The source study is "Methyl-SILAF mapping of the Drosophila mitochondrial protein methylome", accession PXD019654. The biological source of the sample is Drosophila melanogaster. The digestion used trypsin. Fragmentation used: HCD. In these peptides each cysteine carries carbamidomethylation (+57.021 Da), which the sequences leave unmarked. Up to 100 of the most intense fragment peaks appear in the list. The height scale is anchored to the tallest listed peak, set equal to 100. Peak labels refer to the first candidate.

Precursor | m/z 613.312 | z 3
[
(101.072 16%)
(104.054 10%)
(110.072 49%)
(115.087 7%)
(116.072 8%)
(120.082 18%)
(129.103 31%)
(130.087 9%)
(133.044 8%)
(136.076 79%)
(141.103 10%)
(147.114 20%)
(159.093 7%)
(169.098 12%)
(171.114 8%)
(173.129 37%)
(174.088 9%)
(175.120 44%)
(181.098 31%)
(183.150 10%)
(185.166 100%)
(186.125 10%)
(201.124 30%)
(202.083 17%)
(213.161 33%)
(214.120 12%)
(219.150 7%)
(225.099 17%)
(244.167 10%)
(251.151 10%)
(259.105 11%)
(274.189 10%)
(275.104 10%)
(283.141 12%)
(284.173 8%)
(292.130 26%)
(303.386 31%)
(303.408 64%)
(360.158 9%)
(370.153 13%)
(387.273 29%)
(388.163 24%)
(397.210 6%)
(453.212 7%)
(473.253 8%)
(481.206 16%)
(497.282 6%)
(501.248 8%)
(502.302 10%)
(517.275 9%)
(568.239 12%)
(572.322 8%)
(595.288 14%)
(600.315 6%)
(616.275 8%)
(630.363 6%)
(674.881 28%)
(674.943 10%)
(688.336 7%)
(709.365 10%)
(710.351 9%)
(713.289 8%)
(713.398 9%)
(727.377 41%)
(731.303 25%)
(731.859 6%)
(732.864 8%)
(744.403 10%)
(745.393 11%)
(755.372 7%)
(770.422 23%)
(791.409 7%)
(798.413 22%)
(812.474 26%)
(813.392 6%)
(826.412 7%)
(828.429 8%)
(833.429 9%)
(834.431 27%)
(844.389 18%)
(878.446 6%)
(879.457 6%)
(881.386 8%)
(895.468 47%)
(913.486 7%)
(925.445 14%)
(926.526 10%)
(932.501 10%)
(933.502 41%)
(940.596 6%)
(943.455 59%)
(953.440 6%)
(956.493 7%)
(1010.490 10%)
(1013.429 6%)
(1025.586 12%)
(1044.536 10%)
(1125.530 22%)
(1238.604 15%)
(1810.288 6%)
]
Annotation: y1 +R 175.120, y2 +V 274.189, y3 +I 387.273, y4 +D 502.302, y5 +Q 630.363, y6 +N[Ammonia-loss] 727.377, y7 +A 798.413, y8 +P 895.468, y9 +D 1010.490, y10 +D 1125.530, y11 +L 1238.604, y12++ +H 688.336, y13++ +S 731.859, y14++ +Y 813.392, b2 +VL 213.161, b5 +YSH 600.315, b6 +L 713.398, b7 +D 828.429, b8 +D 943.455, y6-H2O 709.365, y6-NH3 710.351, y8-NH3 878.446, b8-H2O 925.445, a2 185.166, a5 572.322, internal-YSH-H2O 370.153, internal-YSH 388.163, internal-SHLD 453.212, internal-HLDD 481.206, internal-LYSH 501.248, imm. Q 101.072, imm. H 110.072, imm. Y 136.076
Peptide: VLYSHLDDPAN[Ammonia-loss]QDIVR [moderate, 75%]